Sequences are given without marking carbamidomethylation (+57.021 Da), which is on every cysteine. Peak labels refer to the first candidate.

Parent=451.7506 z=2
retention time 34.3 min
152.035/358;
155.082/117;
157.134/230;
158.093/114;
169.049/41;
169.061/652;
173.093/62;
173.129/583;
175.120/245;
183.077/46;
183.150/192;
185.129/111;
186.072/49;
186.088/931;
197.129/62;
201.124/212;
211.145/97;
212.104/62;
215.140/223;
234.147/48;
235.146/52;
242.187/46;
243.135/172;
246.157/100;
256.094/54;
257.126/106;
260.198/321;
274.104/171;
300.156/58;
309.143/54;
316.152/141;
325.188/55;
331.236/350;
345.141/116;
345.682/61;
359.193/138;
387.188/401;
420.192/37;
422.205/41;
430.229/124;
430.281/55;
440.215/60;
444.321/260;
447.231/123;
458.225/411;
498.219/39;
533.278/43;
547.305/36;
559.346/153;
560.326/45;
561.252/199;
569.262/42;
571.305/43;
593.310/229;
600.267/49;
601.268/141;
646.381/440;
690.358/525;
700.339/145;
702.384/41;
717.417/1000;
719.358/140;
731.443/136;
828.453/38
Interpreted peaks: 158.093 a2 | 169.061 b2-17 | 186.088 b2 | 242.187 y2-18 | 256.094 internal-ASD-18 | 257.126 b3 | 260.198 y2 | 274.104 internal-ASD | 300.156 internal-DIA | 316.152 internal-SDI | 331.236 y3 | 387.188 internal-ASDI | 444.321 y4 | 559.346 y5 | 646.381 y6 | 717.417 y7 | 828.453 y8-17
Match: GQASDIAIK [very high, 99%]
Modified residues: none
Calculated monoisotopic mass: 901.4869 Da
Share of listed intensity explained: 46%
Neutral mass: 901.487 Da
Residues whose order the peaks leave open: G1-Q2, I8-K9

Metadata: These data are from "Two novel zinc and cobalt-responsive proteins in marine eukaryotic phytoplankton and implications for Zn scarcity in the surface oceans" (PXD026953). Conditions of this sample: organism: Thalassiosira pseudonana; strain: CCMP1335; material: whole cells; treatment: cobalt added (no zinc); time: log phase; medium: EDTA-buffered trace metal seawater medium. Proteolytic enzyme: trypsin. These spectra were measured on Q Exactive.